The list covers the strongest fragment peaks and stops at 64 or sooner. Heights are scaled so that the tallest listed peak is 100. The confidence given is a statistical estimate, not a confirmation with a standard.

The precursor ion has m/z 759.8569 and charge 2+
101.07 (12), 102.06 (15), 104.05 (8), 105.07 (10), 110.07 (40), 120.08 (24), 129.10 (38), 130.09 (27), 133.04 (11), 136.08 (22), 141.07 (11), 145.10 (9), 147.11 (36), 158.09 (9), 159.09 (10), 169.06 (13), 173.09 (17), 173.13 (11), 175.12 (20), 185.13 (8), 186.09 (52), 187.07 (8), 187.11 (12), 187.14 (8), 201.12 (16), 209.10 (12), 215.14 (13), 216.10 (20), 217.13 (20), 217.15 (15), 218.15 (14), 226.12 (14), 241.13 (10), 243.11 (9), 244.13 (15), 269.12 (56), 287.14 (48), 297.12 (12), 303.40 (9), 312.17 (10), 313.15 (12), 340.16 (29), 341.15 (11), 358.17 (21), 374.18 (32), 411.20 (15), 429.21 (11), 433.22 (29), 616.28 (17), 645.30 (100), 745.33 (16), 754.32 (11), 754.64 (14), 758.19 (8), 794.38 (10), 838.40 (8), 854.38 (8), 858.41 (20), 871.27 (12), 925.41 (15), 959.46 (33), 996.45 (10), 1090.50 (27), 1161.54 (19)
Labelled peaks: 374.18 y3 | 616.28 y5 | 745.33 y6 | 858.41 y7 | 959.46 y8 | 1090.50 y9 | 1161.54 y10 | 186.09 b2 | 287.14 b3 | 358.17 b4 | 429.21 b5 | 169.06 b2-NH3 | 269.12 b3-H2O | 340.16 b4-H2O | 341.15 b4-NH3 | 411.20 b5-H2O | 158.09 a2 | 145.10 int(TA-CO) | 173.09 int(TA) | 187.14 int(TL-CO) | 209.10 int(HA) | 215.14 int(TL) | 216.10 int(NT) | 226.12 int(TAA-H2O) | 243.11 int(NQ) | 244.13 int(TAA) | 101.07 Q immonium | 102.06 E immonium | 104.05 M immonium | 110.07 H immonium | 120.08 F immonium
Call: ANTAAMTLENQHAF, secure
Modifications: none | Elemental formula: C64H99N19O22S | Error: +3.9 ppm | Explained intensity: 53% | Bonds covered: 9 of 13 | From protein: Meprin A subunit beta (Mep1b, Q61847) | Position in protein: 691-704 | Order not shown by the fragments: A1-N2, N10-Q11, H12-F14

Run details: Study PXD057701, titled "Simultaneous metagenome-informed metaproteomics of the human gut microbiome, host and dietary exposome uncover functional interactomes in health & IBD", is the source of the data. The study covers Homo sapiens and Mus musculus. Digestion was done with trypsin. MS/MS fragmentation: HCD.